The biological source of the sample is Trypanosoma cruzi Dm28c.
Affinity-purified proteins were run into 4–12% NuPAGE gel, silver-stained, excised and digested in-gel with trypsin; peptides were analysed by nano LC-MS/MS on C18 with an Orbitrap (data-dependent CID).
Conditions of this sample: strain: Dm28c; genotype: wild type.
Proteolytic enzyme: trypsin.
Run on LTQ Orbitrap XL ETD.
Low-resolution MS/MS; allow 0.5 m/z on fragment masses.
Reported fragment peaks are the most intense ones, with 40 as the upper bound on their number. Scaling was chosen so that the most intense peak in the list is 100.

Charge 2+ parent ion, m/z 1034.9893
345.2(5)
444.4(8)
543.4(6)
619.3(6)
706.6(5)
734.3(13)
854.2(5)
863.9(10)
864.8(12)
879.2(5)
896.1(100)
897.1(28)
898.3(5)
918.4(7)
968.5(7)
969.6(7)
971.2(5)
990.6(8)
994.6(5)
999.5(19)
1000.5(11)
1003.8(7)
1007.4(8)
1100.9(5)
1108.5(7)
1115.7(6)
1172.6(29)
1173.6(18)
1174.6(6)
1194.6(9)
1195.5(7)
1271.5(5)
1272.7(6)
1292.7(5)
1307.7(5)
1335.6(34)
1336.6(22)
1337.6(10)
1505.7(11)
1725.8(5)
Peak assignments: 345.2 -> y3 +LGR, 444.4 -> y4 +V, 543.4 -> y5 +V, 968.5 -> y8 +DFY, 1115.7 -> y9 +M[Oxidation], 1172.6 -> y10 +G, 1335.6 -> y11 +Y, 1505.7 -> y13 +GI, 896.1 -> y16(2+) +PST, 734.3 -> b7, 879.2 -> b8-H2O, 1173.6 -> y10 M+1, 1336.6 -> y11 M+1
Proposed sequence: YDPSTGIYGM[Oxidation]DFYVVLGR (confidence 99%)
Modifications: oxidation on M10
Elemental formula: C95H137N21O29S
Theoretical neutral mass: 2067.9612 Da
Matched intensity: 55%
Bonds covered: 9 of 17
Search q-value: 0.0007
Protein match: Large ribosomal subunit protein uL5 (C3747_124g69, A0A2V2V804)
Residues: 122-139
Taxon: Trypanosoma cruzi
Order not shown by the fragments: Y1-D2, P3-T5, G6-I7, D11-Y13, L16-R18